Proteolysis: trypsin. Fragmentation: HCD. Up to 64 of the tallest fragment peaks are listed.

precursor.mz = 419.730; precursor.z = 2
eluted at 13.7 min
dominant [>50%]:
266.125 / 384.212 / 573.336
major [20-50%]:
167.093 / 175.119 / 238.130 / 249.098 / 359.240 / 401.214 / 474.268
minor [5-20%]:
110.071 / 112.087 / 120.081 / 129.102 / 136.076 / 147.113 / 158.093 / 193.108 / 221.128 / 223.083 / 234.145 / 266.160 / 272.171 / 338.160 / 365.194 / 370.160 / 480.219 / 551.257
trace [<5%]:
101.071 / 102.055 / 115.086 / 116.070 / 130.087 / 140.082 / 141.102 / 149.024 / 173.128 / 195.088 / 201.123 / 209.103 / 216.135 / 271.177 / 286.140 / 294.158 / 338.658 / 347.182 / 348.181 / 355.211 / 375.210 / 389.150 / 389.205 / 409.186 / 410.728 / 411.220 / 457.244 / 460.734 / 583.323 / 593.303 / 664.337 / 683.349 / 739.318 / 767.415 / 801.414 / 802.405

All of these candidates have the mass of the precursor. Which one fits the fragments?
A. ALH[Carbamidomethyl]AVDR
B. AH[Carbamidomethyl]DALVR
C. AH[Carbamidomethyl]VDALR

Candidate C, AH[Carbamidomethyl]VDALR.

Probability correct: 90%
Peak labels:
imm H: 110.07
imm R-NH3: 112.09
y1-NH3: 158.09
y1: 175.12
a2: 238.13
b2: 266.13
internal H[Carbamidomethyl]V-CO: 266.16
y2-NH3: 271.18
internal VDA: 286.14
internal H[Carbamidomethyl]V: 294.16
b3-H2O: 347.18
y3: 359.24
b3: 365.19
y6-H2O++: 375.21
y6++: 384.21
internal H[Carbamidomethyl]VD: 409.19
precursor-H2O++: 410.73
precursor-NH3++: 411.22
y4-NH3: 457.24
y4: 474.27
b4: 480.22
b5: 551.26
y5: 573.34
b6: 664.34
y6: 767.42